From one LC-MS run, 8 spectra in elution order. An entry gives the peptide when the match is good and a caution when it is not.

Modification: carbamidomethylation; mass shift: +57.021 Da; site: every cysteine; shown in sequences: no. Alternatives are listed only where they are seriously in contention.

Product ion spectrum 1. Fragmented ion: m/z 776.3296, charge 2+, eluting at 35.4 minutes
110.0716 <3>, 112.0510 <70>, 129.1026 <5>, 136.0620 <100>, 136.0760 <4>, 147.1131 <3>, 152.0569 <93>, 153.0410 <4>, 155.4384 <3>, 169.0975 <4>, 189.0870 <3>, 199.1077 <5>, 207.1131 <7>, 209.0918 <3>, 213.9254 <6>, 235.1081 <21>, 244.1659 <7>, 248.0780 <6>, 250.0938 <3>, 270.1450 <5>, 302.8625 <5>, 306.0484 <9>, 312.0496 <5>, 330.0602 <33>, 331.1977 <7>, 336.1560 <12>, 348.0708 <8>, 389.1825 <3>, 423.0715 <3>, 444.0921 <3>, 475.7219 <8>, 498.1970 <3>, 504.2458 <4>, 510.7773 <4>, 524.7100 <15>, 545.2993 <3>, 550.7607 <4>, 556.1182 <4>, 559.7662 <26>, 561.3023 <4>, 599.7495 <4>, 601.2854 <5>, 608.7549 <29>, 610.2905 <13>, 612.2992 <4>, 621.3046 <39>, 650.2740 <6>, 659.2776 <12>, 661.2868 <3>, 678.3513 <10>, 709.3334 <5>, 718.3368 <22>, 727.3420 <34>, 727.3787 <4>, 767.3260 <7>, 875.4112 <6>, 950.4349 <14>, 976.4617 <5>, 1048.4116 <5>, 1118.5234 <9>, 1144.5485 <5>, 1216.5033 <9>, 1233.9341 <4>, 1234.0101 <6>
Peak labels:
ion	m/z
p-H3PO4++	727.3420
y11++	608.7549
y11-H3PO4++	559.7662
b2	235.1081
y9++	524.7100
y9-H3PO4	950.4349
y12-H3PO4++	610.2905
b3	336.1560
y12++	659.2776
y11-H3PO4	1118.5234
y11	1216.5033
y9-H3PO4++	475.7219
y3	331.1977
a2	207.1131
p-H2O++	767.3260
y12-H2O++	650.2740
y9	1048.4116
y1-H2O	129.1026
int(ATP)	270.1450
b5	504.2458
y11-H2O++	599.7495
immonium Y	136.0760
y1	147.1131
y4	498.1970
Peptide candidates:
1. YATPAPSAKS[Phospho]S[Phospho]PSK (tentative)
2. YATPAPS[Phospho]AKSS[Phospho]PSK (tentative)
Same sequence; the site is what is uncertain.
Neutral mass: 1550.645 Da

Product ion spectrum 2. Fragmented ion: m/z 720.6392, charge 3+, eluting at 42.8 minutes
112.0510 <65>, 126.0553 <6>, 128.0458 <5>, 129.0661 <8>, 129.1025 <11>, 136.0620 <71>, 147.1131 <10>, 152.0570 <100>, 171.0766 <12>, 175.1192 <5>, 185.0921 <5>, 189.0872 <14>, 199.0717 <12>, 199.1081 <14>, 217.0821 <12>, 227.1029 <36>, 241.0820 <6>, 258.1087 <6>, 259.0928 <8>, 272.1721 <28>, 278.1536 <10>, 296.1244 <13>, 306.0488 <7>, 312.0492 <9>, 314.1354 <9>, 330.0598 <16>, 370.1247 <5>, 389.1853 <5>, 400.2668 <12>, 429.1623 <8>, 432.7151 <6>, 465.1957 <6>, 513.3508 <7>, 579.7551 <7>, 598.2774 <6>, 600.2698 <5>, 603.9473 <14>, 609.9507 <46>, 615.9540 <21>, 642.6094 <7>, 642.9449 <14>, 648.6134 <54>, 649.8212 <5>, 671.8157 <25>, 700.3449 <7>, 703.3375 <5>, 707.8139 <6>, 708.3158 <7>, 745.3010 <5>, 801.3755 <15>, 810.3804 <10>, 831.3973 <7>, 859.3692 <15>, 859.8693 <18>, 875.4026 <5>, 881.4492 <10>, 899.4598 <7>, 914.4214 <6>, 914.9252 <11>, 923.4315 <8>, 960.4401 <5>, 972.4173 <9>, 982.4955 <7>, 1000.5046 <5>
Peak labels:
ion	m/z
y18+++	648.6134
y2	272.1721
y16++ isotope	859.8693
y16++	859.3692
a2	189.0872
b3-H2O	296.1244
y3	400.2668
b2-H2O	199.0717
b2	217.0821
y16-H3PO4++	810.3804
b3	314.1354
y18++	972.4173
y18-H3PO4++	923.4315
y8-H3PO4	899.4598
y4	513.3508
y13++ isotope	708.3158
y13++	707.8139
y10++	600.2698
y1	175.1192
y9-H3PO4	1000.5046
Peptide candidates:
1. ESPESDTGSATTS[Phospho]SDDIKPR (tentative)
2. ESPESDTGSATTSS[Phospho]DDIKPR (tentative)
3. ESPESDTGSATT[Phospho]SSDDIKPR (doubtful)
Same sequence; the site is what is uncertain.
Neutral mass: 2158.896 Da

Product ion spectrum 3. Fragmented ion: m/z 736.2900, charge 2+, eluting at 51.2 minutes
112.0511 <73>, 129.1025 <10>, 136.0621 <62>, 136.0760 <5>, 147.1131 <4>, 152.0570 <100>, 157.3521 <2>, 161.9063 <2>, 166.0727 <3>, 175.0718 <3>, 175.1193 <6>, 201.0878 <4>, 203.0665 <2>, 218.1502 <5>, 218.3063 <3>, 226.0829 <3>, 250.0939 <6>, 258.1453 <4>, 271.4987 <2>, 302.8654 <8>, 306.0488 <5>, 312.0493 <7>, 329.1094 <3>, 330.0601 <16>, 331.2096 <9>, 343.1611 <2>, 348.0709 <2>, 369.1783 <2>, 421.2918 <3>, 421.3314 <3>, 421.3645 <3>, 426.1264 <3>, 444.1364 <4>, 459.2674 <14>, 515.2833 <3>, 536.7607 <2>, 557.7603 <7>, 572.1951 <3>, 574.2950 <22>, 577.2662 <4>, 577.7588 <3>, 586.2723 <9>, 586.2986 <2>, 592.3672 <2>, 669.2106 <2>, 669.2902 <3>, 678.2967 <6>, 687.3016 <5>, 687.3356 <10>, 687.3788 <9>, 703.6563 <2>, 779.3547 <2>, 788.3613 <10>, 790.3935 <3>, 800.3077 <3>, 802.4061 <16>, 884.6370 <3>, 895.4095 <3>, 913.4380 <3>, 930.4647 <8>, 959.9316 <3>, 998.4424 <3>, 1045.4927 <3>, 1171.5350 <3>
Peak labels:
ion	m/z
y6	574.2950
y8	802.4061
y5	459.2674
y3	331.2096
y12-H3PO4++	586.2723
y7	687.3788
y9	930.4647
y11-H3PO4++	557.7603
y1	175.1193
p-H3PO4++	687.3016
b5-H3PO4	444.1364
y12-H3PO4	1171.5350
y10	1045.4927
a2	175.0718
b8-H3PO4	800.3077
b4-H3PO4	329.1094
b6-H3PO4	572.1951
y9-NH3	913.4380
b2	203.0665
Peptide candidates:
1. DSGS[Phospho]DQDLDGAGVR (confident)
Modified residues: phosphorylation on S4
Elemental formula: C53H87N18O29P
Monoisotopic mass: 1470.5624 Da
Bonds covered: 9 of 13
Neutral mass: 1470.565 Da
Stretches of unproven order: D1-S2, G3-S4, G10-A11, G12-V13

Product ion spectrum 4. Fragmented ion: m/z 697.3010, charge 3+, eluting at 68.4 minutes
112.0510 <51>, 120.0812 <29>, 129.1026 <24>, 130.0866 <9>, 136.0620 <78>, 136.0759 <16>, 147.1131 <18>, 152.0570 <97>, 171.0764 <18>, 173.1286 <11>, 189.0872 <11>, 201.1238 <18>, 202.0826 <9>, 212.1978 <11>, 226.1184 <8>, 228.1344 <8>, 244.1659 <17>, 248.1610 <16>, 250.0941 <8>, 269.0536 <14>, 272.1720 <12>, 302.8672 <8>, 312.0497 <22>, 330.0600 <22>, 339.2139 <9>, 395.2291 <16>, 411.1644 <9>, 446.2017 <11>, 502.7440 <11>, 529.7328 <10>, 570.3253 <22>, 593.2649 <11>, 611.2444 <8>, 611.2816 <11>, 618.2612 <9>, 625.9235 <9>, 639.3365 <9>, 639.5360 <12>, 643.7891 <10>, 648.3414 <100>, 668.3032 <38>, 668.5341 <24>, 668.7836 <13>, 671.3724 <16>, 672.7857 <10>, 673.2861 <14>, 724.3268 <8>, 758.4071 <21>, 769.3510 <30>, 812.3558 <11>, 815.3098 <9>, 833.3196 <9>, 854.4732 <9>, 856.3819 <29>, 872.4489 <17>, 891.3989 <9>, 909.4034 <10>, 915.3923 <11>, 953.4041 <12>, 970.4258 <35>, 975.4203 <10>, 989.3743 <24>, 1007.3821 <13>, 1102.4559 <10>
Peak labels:
ion	m/z
y6	668.3032
y9	970.4258
y7	769.3510
y8	856.3819
y1-H2O	129.1026
b10-H2O	989.3743
y6-H3PO4	570.3253
y8-H3PO4	758.4071
y1	147.1131
b2-H3PO4	171.0764
y9-H3PO4	872.4489
y2	244.1659
y7-H3PO4	671.3724
b2	269.0536
b10	1007.3821
y9-NH3	953.4041
y5	611.2816
y5-H2O	593.2649
b10-H3PO4	909.4034
b11-H2O	1102.4559
b8-H2O	815.3098
b8	833.3196
y3	411.1644
y1-NH3	130.0866
Peptide candidates:
1. ST[Phospho]PSHGSVSSLNSTGSLS[Phospho]PK (tentative)
2. STPS[Phospho]HGSVSSLNSTGSLS[Phospho]PK (doubtful)
3. STPSHGS[Phospho]VSSLNSTGSLS[Phospho]PK (doubtful)
4. S[Phospho]TPSHGSVSSLNSTGSLS[Phospho]PK (doubtful)
Same sequence; the site is what is uncertain.
Neutral mass: 2088.881 Da

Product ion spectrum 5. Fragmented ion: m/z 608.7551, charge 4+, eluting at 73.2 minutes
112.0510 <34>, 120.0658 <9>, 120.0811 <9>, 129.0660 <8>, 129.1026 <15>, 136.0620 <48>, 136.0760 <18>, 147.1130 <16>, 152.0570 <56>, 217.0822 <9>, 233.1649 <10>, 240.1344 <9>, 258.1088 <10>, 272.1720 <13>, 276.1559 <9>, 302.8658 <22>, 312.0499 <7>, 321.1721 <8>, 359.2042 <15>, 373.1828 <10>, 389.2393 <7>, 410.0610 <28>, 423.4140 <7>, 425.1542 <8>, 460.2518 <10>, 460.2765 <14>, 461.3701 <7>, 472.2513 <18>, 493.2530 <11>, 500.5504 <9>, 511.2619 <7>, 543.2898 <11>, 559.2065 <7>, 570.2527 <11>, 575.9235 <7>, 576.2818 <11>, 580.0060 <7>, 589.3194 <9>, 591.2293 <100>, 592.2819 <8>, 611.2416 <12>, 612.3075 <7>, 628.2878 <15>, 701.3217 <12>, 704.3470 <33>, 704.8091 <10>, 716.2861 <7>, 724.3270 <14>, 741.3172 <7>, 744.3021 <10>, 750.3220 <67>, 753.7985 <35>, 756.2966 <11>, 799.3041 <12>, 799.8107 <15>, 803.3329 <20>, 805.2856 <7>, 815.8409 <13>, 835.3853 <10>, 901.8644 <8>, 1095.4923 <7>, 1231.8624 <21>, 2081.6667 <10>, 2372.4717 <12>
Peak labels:
ion	m/z
b14-H3PO4++	750.3220
y6	704.3470
b4	472.2513
y1	147.1130
y1-H2O	129.1026
b12-H3PO4++	628.2878
b14++ isotope	799.8107
y4	460.2765
b15-H3PO4++	815.8409
b14++	799.3041
b5	543.2898
y7	835.3853
b3	373.1828
y5	589.3194
y2	276.1559
y19+++	716.2861
y3	389.2393
b6-H3PO4	612.3075
Peptide candidates:
1. RESVAS[Phospho]GDDRAEEDMDEAIEK (confident)
Modified residues: phosphorylation on S6
Elemental formula: C92H151N28O45PS
Monoisotopic mass: 2430.9846 Da
Bonds covered: 11 of 20
Neutral mass: 2430.991 Da
Stretches of unproven order: R1-E2, S6-D14

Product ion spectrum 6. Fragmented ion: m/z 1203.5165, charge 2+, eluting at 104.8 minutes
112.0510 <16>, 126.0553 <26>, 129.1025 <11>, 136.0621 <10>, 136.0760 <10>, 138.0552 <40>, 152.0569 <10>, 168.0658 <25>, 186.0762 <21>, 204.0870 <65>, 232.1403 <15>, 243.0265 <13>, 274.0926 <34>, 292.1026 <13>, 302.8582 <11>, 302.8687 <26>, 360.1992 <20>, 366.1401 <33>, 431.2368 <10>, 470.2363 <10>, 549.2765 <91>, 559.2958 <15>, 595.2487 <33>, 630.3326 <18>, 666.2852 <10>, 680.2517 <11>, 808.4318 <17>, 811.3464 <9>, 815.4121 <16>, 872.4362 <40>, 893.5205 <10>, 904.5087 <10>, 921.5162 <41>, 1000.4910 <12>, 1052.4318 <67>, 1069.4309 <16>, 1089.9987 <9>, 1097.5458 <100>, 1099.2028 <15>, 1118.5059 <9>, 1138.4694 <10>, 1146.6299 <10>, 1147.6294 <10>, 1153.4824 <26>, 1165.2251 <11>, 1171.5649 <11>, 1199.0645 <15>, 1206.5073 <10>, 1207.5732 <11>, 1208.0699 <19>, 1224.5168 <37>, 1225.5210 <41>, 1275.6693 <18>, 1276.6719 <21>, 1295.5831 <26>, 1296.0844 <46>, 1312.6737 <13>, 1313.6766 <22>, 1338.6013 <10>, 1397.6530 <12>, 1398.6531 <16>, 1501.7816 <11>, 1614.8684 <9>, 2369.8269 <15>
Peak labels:
ion	m/z
y10	1052.4318
y12 isotope	1225.5210
y12	1224.5168
y5	595.2487
y11	1153.4824
b10	1069.4309
b7-H2O	680.2517
y1-H2O	129.1025
immonium Y	136.0760
y6	666.2852
y12-H2O	1206.5073
b8	811.3464
Peptide candidates:
1. SASSYSDIEEIATPDSSAPSS[Phospho]PK (tentative)
2. SASSYSDIEEIATPDSSAPS[Phospho]SPK (doubtful)
Same sequence; the site is what is uncertain.
Neutral mass: 2405.018 Da

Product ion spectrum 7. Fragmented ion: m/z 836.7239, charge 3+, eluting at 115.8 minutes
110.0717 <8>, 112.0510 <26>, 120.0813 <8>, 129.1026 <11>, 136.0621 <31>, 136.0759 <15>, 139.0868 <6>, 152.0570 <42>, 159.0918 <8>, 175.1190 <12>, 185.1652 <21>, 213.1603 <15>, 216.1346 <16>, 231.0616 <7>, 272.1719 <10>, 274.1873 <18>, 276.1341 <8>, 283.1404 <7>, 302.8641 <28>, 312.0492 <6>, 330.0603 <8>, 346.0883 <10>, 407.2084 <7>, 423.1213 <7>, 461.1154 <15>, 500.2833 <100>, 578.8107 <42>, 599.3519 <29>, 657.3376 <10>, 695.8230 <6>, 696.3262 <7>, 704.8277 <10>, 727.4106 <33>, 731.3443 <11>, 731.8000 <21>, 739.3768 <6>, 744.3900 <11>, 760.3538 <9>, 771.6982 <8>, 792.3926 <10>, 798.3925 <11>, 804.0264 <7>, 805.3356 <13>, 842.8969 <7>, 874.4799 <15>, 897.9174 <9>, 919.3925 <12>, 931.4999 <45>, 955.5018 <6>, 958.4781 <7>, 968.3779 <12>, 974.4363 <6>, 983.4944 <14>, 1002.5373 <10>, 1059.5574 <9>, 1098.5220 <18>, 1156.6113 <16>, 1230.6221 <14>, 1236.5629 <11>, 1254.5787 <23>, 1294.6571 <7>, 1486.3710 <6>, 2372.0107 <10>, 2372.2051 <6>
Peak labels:
ion	m/z
y4	500.2833
y8	931.4999
y11++	578.8107
y6	727.4106
y5	599.3519
b12-H3PO4	1254.5787
a2	185.1652
b10	1098.5220
y2	274.1873
y11	1156.6113
y7	874.4799
b2	213.1603
b9	983.4944
y17-H2O++	919.3925
y1	175.1190
b14-H3PO4++	704.8277
y9	1002.5373
y10	1059.5574
immonium F	120.0813
immonium W	159.0918
immonium H	110.0717
int(FQ)	276.1341
int(PGAG)	283.1404
a9	955.5018
Peptide candidates:
1. VITTHTSGWDSS[Phospho]PGAGFQVPEVR (leaning)
2. VITTHTSGWDS[Phospho]SPGAGFQVPEVR (doubtful)
Same sequence; the site is what is uncertain.
Neutral mass: 2507.150 Da

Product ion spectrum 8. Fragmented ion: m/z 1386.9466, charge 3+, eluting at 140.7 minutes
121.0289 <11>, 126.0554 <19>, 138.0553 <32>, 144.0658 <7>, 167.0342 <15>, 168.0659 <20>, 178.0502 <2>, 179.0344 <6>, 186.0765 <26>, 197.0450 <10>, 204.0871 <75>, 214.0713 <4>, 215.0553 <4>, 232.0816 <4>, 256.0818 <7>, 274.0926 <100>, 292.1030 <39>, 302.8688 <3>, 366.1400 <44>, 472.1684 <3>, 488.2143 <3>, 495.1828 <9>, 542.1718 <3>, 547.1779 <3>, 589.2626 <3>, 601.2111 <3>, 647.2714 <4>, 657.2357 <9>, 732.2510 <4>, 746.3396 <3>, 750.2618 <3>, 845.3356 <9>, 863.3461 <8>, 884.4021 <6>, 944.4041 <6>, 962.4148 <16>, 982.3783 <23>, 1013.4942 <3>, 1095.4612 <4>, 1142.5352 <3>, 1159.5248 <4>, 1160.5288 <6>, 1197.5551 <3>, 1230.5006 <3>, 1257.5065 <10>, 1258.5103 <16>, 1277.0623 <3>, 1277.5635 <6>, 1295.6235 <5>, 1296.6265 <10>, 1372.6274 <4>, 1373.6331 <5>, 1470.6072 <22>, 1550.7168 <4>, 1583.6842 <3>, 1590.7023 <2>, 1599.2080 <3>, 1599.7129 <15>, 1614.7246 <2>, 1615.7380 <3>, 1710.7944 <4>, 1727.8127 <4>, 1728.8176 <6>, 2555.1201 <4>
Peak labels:
ion	m/z
y8	982.3783
y12	1470.6072
b9	962.4148
y4-NH3	495.1828
b8-H2O	845.3356
b8	863.3461
y8-H3PO4	884.4021
b9-H2O	944.4041
y12-H3PO4 isotope	1373.6331
b7-H2O	732.2510
y12-H3PO4	1372.6274
y9	1095.4612
b6-H2O	601.2111
b7	750.2618
int(PFQDT)	589.2626
y13	1583.6842
int(PFQD)	488.2143
b5-H2O	472.1684
y27++	1599.2080
y27-NH3++	1590.7023
Peptide candidates:
1. SESGEEMLVPFQDTPVEVEQNTELPDYLPEDES[Phospho]PTK (leaning)
2. SESGEEMLVPFQDTPVEVEQNTELPDYLPEDESPT[Phospho]K (doubtful)
Same sequence; the site is what is uncertain.
Neutral mass: 4157.818 Da

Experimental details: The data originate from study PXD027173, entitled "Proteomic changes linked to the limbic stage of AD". The sample comes from Homo sapiens. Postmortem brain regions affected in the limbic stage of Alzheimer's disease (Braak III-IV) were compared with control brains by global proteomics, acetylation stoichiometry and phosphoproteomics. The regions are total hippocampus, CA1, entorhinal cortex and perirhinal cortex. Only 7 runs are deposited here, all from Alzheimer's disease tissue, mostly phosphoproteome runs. Experimental condition: material: brain tissue, entorhinal cortex; clinical group: Alzheimer's disease (Braak stage III-IV); extract: Fe(III)-IMAC phosphopeptide enrichment. Proteolysis: trypsin. MS/MS on Q Exactive HF, fragmentation by HCD.